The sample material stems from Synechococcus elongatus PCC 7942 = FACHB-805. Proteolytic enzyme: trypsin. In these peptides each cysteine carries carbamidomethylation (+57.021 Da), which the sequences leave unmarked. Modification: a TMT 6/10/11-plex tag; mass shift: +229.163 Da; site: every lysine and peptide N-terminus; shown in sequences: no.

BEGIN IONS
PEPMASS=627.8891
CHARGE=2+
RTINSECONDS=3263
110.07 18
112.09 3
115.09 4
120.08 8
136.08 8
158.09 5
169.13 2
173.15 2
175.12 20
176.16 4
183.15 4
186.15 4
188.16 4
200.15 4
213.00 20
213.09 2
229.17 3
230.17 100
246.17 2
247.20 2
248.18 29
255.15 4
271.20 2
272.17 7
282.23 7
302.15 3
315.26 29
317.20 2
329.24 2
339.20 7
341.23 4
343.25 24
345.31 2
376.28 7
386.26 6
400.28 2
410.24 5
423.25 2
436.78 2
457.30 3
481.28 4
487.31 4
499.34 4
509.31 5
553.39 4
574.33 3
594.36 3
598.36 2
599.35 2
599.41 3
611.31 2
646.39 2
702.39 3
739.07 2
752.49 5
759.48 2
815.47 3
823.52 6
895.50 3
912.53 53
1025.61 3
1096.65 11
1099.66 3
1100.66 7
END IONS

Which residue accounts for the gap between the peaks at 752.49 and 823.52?
Between the peaks lies a gap of 71.03, matching alanine (A), for which the residue mass is 71.04.

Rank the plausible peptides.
{"IPLQAAIGSR": "secure, 99%"}

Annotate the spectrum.
112.09 imm(R-NH3) | 158.09 y1-NH3 | 175.12 y1 | 230.17 intact tag | 302.15 y3-NH3 | 315.26 a1 | 339.20 internal-PLQ | 343.25 b1 | 410.24 internal-PLQA | 481.28 internal-PLQAA | 553.39 b3 | 574.33 y6 | 594.36 internal-PLQAAI | 702.39 y7 | 752.49 b5 | 815.47 y8 | 823.52 b6 | 895.50 y9-NH3 | 912.53 y9